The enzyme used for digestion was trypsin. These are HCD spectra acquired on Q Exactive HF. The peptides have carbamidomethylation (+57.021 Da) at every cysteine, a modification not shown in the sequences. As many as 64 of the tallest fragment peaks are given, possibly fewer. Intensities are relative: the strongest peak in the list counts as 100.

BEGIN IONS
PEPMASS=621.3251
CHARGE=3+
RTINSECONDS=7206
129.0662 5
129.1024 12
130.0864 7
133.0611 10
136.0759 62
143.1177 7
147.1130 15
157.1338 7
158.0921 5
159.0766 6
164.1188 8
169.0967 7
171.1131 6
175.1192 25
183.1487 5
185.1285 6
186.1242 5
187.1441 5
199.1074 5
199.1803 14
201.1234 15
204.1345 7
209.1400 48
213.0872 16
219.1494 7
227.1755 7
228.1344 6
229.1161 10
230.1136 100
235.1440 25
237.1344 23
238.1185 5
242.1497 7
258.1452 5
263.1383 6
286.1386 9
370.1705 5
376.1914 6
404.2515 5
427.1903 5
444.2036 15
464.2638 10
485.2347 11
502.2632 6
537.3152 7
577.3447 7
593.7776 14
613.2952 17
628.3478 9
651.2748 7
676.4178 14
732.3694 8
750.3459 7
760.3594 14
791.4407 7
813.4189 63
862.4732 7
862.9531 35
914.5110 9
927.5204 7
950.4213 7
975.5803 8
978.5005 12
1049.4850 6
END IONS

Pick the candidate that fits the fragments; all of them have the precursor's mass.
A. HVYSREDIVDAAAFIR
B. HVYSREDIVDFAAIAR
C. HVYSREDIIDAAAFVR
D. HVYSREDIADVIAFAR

The answer is HVYSREDIADVIAFAR, option D.

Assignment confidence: firm, 99%
Peaks accounted for:
  136.08 Y immonium
  157.13 int IA-CO
  158.09 y1-NH3
  175.12 y1
  185.13 int IA
  201.12 int DI-CO
  209.14 a2
  229.12 int DI
  235.14 int VY-CO
  237.13 b2
  263.14 int VY
  286.14 int ADV
  444.20 b7 2+
  464.26 y4
  577.34 y5
  593.78 b10 2+
  676.42 y6
  791.44 y7
  813.42 y14 2+
  862.47 y8
  862.95 y15 2+